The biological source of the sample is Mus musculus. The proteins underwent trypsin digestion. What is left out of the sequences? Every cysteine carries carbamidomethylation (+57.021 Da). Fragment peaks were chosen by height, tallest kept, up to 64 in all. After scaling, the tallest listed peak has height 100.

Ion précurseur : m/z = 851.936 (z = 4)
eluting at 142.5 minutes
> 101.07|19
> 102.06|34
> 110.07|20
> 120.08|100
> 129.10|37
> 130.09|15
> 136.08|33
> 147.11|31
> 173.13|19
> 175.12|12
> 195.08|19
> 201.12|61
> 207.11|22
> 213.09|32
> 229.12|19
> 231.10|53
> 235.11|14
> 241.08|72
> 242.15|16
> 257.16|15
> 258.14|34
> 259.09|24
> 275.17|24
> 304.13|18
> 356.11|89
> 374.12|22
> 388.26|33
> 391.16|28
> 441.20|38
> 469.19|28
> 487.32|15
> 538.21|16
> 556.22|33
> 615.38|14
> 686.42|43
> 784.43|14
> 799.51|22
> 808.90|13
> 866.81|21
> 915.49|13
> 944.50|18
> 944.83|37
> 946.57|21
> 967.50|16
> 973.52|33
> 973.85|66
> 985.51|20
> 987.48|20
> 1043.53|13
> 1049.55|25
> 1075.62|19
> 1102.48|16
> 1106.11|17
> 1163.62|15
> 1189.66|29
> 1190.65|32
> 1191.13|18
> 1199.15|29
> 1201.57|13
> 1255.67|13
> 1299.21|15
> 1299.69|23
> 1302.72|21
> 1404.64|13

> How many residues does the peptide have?
The peptide is 30 residues long.

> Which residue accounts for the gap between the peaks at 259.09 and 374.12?
The gap comes to 115.03. The residue that fits is aspartate (D), residue mass 115.03.

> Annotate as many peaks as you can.
147.11: y1+ +K
275.17: y2+ +Q
388.26: y3+ +L
487.32: y4+ +V
615.38: y5+ +Q
686.42: y6+ +A
799.51: y7+ +L
946.57: y8+ +F
1075.62: y9+ +E
1189.66: y10+ +N
1302.72: y11+ +L
784.43: y13++ +HQ
985.51: y17++
1106.11: y19++ +LK
1163.62: y20++ +D
1199.15: y21++ +A
1255.67: y22++ +I
1299.21: y23++ +S
915.49: y24+++ +F
944.50: y25+++ +S
973.52: y26+++ +S
259.09: b2+ +EE
374.12: b3+ +D
129.10: y1-H2O+
130.09: y1-NH3+
257.16: y2-H2O+
258.14: y2-NH3+
241.08: b2-H2O+
356.11: b3-H2O+
469.19: b4-H2O+
556.22: b5-H2O+
102.06: a1+
231.10: a2+
173.13: internal-LS-CO
201.12: internal-LS
207.11: internal-SF-CO
229.12: internal-DL
235.11: internal-SF
242.15: internal-QL
391.16: internal-NEF
101.07: Imm-Q
110.07: Imm-H
120.08: Imm-F
944.83: y25+++ isotope
973.85: y26+++ isotope

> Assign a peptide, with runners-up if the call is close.
EEDLSSFSIADLKDLSSHQLNEFLAQVLQK (very strong)

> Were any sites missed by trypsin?
1, located after K13.

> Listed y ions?
y1, y2, y3, y4, y5, y6, y7, y8, y9, y10, y11, y13, y17, y19, y20, y21, y22, y23, y24, y25 and y26.